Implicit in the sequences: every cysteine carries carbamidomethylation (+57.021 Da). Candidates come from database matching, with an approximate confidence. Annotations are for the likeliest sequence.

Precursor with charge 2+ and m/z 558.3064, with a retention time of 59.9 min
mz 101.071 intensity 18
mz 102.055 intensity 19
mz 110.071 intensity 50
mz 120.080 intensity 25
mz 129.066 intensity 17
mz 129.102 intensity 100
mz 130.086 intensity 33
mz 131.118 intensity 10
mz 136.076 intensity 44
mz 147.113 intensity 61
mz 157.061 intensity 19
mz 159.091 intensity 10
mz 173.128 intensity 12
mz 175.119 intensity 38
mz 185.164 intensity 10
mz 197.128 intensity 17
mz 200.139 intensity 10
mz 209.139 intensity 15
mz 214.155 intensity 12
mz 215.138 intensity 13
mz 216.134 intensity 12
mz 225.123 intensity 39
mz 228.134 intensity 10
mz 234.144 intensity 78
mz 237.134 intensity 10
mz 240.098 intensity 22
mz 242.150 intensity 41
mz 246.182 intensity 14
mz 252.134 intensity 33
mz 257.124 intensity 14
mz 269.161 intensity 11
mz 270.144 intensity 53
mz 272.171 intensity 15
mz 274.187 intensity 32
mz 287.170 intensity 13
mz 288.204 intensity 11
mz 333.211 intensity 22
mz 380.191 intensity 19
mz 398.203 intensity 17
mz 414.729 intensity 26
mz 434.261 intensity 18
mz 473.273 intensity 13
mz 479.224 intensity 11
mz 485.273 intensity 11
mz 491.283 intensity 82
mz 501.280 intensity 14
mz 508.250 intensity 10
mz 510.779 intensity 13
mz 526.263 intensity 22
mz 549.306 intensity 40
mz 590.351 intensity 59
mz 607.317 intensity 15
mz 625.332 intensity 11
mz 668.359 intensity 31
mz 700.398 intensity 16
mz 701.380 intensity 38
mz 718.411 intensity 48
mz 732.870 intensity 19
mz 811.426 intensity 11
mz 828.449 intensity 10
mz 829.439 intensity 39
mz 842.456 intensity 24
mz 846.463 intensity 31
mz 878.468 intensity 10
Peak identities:
| m/z | ion |
|---|---|
| 147.113 | y1 +K |
| 234.144 | y2 +S |
| 333.211 | y3 +V |
| 434.261 | y4 +T |
| 491.283 | y5 +G |
| 590.351 | y6 +V |
| 718.411 | y7 +Q |
| 846.463 | y8 +Q |
| 157.061 | b1 +[Formyl]-Q |
| 270.144 | b2 +L |
| 398.203 | b3 +Q |
| 526.263 | b4 +Q |
| 625.332 | b5 +V |
| 129.102 | y1-H2O |
| 130.086 | y1-NH3 |
| 216.134 | y2-H2O |
| 473.273 | y5-H2O |
| 287.170 | y6-NH3(2+) |
| 700.398 | y7-H2O |
| 701.380 | y7-NH3 |
| 828.449 | y8-H2O |
| 829.439 | y8-NH3 |
| 414.729 | y8-H2O(2+) |
| 252.134 | b2-H2O |
| 380.191 | b3-H2O |
| 508.250 | b4-H2O |
| 607.317 | b5-H2O |
| 129.066 | a1 |
| 242.150 | a2 |
| 549.306 | precursor-H2O(2+) |
| 200.139 | int(QV-CO) |
| 228.134 | int(QV) |
| 257.124 | int(QQ) |
| 101.071 | imm. Q |
Plausible peptides:
1) [Formyl]-QLQQVGTVSK (fairly high, 90%)
PTMs: formylation on the N-terminus
Calculated mass: 1114.5982 Da
Precursor mass error: +0.0 ppm
Bonds covered: 9 of 9
From protein: Mitochondrial amidoxime reducing component 2 (Mtarc2, Q922Q1)
Location: 50-59
Observed mass: 1114.598 Da

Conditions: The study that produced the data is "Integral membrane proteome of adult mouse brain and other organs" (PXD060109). Source organism: Mus musculus. Recorded for this sample: genotype: wild type; material: spleen; extract: integral membrane fraction (carbonate-extracted); time: adult. Cleaved with trypsin.